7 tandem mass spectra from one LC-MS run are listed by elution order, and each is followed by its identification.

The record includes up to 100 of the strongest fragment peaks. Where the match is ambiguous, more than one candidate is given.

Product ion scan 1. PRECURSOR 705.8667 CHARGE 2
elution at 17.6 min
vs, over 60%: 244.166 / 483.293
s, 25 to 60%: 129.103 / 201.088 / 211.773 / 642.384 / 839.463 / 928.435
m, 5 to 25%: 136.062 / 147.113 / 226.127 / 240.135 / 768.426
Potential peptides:
1. AEENKADAVPAAPK [fairly high, 90%]
Molecular formula: C60H99N17O22; Calculated mass: 1409.7151 Da; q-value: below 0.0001; Taxon: Brucella abortus; Stretches of unproven order: A1-E2, E3-K5, D7-V9, P10-A12
Fragment ions:
mz,ion
147.113,y1
244.166,y2
483.293,y5
768.426,y8
839.463,y9
201.088,b2
928.435,b9
129.103,y1-H2O
240.135,internal PAA

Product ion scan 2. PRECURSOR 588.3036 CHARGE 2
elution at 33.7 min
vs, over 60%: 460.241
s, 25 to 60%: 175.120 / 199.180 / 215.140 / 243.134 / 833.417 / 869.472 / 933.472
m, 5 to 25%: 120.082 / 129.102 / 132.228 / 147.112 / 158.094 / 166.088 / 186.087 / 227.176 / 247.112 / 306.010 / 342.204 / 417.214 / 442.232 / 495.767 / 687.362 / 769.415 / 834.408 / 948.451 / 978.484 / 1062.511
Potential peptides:
1. IEVM[Oxidation]NIPTDK [high, 99%]
Molecular formula: C50H86N12O18S; Calculated mass: 1174.5904 Da; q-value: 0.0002; Taxon: Brucella abortus; Stretches of unproven order: N5-I6, P7-D9
Fragment ions:
mz,ion
147.112,y1
460.241,y4
687.362,y6
834.408,y7
933.472,y8
1062.511,y9
243.134,b2
342.204,b3
129.102,y1-H2O
442.232,y4-H2O
869.472,y8-CH4SO
215.140,a2
247.112,internal VM[Oxidation]

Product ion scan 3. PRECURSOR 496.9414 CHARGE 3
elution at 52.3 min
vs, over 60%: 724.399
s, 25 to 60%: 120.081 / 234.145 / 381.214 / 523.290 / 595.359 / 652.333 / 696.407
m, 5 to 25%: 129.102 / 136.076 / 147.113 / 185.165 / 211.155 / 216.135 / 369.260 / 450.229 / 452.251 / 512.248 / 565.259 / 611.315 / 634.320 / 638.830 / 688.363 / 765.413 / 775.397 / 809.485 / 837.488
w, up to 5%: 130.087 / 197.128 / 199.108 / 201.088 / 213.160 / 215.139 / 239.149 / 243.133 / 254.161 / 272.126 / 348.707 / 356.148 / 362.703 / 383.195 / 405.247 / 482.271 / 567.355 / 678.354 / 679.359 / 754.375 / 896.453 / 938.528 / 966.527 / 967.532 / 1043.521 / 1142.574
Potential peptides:
1. LVRPEELEAAFSK [high, 99%]
Molecular formula: C67H109N17O21; Calculated mass: 1487.7984 Da; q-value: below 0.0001; Taxon: Brucella abortus; Stretches of unproven order: none
Fragment ions:
mz,ion
147.113,y1
234.145,y2
381.214,y3
452.251,y4
523.290,y5
652.333,y6
765.413,y7
512.248,y9²⁺
638.830,y11²⁺
688.363,y12²⁺
213.160,b2
369.260,b3
595.359,b5
724.399,b6
362.703,b6²⁺
837.488,b7
966.527,b8
129.102,y1-H2O
130.087,y1-NH3
216.135,y2-H2O
634.320,y6-H2O
679.359,y12-H2O²⁺
185.165,a2
696.407,a6
809.485,a7
938.528,a8
201.088,internal EA
215.139,internal EL-CO
243.133,internal EL
254.161,internal RP
272.126,internal EAA
356.148,internal PEE
482.271,internal VRPE
120.081,imm. F
967.532,b8 iso1

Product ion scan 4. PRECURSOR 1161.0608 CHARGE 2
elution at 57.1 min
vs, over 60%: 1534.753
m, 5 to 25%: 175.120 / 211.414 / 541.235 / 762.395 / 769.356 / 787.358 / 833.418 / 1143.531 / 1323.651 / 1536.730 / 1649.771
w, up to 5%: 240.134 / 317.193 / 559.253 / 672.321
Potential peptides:
1. EKWDLDPNYPMVAPNYAAAR [fairly high, 90%]
Molecular formula: C105H153N27O31S; Calculated mass: 2320.0947 Da; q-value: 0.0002; Taxon: Brucella abortus; Stretches of unproven order: E1-D4, P7-N8, Y9-V12, P14-A17
Fragment ions:
mz,ion
175.120,y1
317.193,y3
762.395,y7
833.418,y8
1323.651,y12
1534.753,y14
1649.771,y15
559.253,b4
787.358,b6
240.134,b2-H2O
541.235,b4-H2O
769.356,b6-H2O
1143.531,b9-H2O

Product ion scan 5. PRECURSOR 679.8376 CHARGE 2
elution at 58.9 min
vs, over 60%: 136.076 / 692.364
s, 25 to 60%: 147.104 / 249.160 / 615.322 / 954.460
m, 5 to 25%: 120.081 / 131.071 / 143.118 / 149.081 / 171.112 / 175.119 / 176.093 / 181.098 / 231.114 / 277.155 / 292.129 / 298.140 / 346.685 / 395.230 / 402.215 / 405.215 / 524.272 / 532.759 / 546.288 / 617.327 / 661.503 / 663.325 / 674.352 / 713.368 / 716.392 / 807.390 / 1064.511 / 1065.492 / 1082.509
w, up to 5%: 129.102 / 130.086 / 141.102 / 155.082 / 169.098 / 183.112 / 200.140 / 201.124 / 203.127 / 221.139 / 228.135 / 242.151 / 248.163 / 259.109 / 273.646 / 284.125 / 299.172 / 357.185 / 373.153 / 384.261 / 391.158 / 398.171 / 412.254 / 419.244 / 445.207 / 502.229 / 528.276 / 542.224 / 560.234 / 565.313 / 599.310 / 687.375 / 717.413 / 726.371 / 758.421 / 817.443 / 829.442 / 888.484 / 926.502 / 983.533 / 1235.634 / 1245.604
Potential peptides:
1. LYQFDPAEFTK [high, 99%]
Molecular formula: C65H91N13O19; Calculated mass: 1357.6554 Da; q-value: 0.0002; Taxon: Brucella abortus; Stretches of unproven order: L1-Y2, P6-A7, T10-K11
Fragment ions:
mz,ion
248.163,y2
395.230,y3
524.272,y4
692.364,y6
346.685,y6²⁺
807.390,y7
954.460,y8
1082.509,y9
277.155,b2
405.215,b3
129.102,y1-H2O
130.086,y1-NH3
674.352,y6-H2O
1064.511,y9-H2O
1065.492,y9-NH3
532.759,y9-H2O²⁺
249.160,a2
141.102,internal PA-CO
169.098,internal PA
284.125,internal DPA
292.129,internal YQ
298.140,internal PAE
445.207,internal PAEF
120.081,imm. F
136.076,imm. Y

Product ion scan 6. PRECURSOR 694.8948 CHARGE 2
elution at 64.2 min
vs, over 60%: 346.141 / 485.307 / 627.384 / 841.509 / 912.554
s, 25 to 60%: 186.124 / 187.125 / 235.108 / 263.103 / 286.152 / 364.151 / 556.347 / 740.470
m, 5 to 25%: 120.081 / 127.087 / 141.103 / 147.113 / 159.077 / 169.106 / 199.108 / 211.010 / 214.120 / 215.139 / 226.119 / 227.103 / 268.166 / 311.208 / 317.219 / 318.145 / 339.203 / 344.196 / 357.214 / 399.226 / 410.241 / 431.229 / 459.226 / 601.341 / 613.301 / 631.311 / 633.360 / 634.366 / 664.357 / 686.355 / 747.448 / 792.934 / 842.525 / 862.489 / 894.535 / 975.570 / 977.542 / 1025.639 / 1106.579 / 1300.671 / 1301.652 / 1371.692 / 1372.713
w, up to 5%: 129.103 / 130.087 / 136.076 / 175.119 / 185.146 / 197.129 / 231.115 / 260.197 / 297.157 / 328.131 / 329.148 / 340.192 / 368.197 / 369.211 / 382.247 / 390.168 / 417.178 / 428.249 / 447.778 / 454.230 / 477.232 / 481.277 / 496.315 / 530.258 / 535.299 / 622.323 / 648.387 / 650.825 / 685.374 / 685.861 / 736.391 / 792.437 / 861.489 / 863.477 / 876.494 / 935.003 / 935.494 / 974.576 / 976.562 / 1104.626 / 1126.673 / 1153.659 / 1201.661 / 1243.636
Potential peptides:
1. DFTIATIAAPAGLK [high, 99%]
Molecular formula: C64H105N15O19; Calculated mass: 1387.7711 Da; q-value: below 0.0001; Taxon: Brucella abortus; Stretches of unproven order: D1-F2, P10-A11
Fragment ions:
mz,ion
147.113,y1
260.197,y2
317.219,y3
485.307,y5
556.347,y6
627.384,y7
740.470,y8
841.509,y9
912.554,y10
1025.639,y11
1126.673,y12
263.103,b2
364.151,b3
477.232,b4
129.103,y1-H2O
130.087,y1-NH3
894.535,y10-H2O
447.778,y10-H2O²⁺
346.141,b3-H2O
459.226,b4-H2O
530.258,b5-H2O
631.311,b6-H2O
235.108,a2
197.129,internal TI-H2O
215.139,internal TI
226.119,internal PAG
297.157,internal APAG
339.203,internal PAGL
357.214,internal ATIA
120.081,imm. F

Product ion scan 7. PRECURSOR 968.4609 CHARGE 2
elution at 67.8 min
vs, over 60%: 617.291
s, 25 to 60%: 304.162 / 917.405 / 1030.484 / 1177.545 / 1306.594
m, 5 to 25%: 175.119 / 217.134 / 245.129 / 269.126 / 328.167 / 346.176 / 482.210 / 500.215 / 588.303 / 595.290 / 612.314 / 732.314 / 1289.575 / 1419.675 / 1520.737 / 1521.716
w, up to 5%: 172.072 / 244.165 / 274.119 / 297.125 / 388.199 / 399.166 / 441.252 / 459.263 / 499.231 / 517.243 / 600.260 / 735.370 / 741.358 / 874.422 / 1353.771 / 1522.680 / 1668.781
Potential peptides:
1. GNPFTIEFLGQDPTDER [high, 99%]
Molecular formula: C85H126N22O30; Calculated mass: 1934.9010 Da; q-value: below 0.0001; Taxon: Brucella abortus; Stretches of unproven order: G1-N2, G10-Q11, P13-D15
Fragment ions:
mz,ion
175.119,y1
304.162,y2
617.291,y5
732.314,y6
917.405,y8
1030.484,y9
1177.545,y10
1306.594,y11
1419.675,y12
1520.737,y13
172.072,b2
269.126,b3
517.243,b5
600.260,y5-NH3
1289.575,y11-NH3
874.422,y15-NH3²⁺
399.166,b4-NH3
499.231,b5-H2O
500.215,b5-NH3
612.314,b6-H2O
741.358,b7-H2O
217.134,internal PF-CO
245.129,internal PF
328.167,internal PFT-H2O
346.176,internal PFT
459.263,internal PFTI
588.303,internal PFTIE
735.370,internal PFTIEF

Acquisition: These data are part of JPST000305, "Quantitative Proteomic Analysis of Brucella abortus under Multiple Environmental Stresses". The sample was taken from Brucella abortus. Protease used: trypsin. Spectra were acquired on Q Exactive.